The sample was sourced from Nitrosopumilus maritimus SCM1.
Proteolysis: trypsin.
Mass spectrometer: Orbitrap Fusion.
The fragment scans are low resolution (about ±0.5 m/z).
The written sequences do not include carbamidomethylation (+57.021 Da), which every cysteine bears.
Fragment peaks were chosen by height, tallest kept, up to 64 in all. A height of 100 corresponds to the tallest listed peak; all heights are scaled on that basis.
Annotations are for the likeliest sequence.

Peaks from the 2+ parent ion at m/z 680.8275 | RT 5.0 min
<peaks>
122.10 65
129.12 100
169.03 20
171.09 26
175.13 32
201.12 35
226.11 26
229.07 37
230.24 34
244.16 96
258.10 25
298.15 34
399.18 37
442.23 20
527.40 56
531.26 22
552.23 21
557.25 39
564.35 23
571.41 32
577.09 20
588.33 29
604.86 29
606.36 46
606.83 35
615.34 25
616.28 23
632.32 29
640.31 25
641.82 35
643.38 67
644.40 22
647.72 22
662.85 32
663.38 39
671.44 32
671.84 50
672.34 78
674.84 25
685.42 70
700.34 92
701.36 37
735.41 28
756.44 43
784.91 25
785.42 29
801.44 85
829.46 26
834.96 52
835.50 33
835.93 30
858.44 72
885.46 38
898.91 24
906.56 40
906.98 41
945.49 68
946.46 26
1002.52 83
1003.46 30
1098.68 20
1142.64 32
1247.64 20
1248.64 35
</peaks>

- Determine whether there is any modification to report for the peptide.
  No, none to report.

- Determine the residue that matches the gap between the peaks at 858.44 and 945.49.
  They sit 87.05 apart, and that matches serine (S) (residue mass 87.03).

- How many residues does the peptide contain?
  Its length is 15 residues.

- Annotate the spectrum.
  175.13 y1 +R; 643.38 y6; 700.34 y7 +G; 801.44 y8 +T; 858.44 y9 +G; 945.49 y10 +S; 1002.52 y11 +G; 552.23 y12++ +T; 1247.64 y14 +GS; 171.09 b2 +IG; 258.10 b3 +S; 615.34 y14-H2O++; 671.84 p-H2O++; 644.40 y6 isotope; 701.36 y7 isotope; 946.46 y10 isotope; 1003.46 y11 isotope

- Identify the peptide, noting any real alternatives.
  IGSTGSGTGPANADR 0.99